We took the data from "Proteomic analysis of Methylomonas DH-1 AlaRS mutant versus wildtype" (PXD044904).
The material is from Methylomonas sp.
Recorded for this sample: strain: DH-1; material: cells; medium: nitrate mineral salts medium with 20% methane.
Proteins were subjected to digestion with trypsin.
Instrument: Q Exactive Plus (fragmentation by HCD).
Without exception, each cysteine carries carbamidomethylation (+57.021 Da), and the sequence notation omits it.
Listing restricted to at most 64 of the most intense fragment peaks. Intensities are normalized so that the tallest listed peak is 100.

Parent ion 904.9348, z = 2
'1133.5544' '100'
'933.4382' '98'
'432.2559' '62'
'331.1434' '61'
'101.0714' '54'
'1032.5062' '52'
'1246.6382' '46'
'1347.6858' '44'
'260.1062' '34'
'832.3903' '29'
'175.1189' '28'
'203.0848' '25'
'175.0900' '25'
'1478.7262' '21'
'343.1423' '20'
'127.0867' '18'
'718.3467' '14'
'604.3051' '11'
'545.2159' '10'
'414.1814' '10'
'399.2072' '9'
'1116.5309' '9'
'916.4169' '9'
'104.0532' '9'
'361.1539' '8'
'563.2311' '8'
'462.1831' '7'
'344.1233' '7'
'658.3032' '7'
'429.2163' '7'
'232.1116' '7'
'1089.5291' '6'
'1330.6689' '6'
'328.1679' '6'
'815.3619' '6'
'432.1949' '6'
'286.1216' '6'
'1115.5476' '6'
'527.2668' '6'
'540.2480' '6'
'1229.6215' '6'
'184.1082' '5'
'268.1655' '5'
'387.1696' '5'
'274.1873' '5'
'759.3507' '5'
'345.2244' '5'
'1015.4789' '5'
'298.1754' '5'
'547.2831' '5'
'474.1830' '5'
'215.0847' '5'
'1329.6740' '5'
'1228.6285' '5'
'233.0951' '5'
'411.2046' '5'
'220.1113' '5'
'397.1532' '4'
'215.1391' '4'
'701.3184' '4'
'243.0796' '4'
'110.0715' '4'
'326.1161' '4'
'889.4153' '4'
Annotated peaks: 175.1189 (y1 +R); 274.1873 (y2 +V); 345.2244 (y3 +A); 432.2559 (y4 +S); 547.2831 (y5 +D); 604.3051 (y6 +G); 718.3467 (y7 +N); 832.3903 (y8 +N); 933.4382 (y9 +T); 1032.5062 (y10 +V); 1133.5544 (y11 +T); 1246.6382 (y12 +L); 1347.6858 (y13 +T); 1478.7262 (y14 +M); 203.0848 (b2 +AM); 331.1434 (b3 +Q); 462.1831 (b4 +M); 563.2311 (b5 +T); 701.3184 (y7-NH3); 815.3619 (y8-NH3); 916.4169 (y9-NH3); 1015.4789 (y10-NH3); 1115.5476 (y11-H2O); 1116.5309 (y11-NH3); 1228.6285 (y12-H2O); 1229.6215 (y12-NH3); 1329.6740 (y13-H2O); 1330.6689 (y13-NH3); 545.2159 (b5-H2O); 658.3032 (b6-H2O); 759.3507 (b7-H2O); 175.0900 (a2); 215.0847 (int. MT-H2O); 215.1391 (int. TL); 232.1116 (int. MQ-CO); 233.0951 (int. MT); 260.1062 (int. MQ); 343.1423 (int. QMT-H2O); 361.1539 (int. QMT); 101.0714 (Imm-Q); 104.0532 (Imm-M)
Hits:
  AMQMTLTVTNNGDSAVR: confident
Modified residues: none
Molecular formula: C72H125N23O27S2
Share of listed intensity explained: 86%
Bonds covered: 15 of 16
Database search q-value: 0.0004
Residues the ladder does not order: A1-M2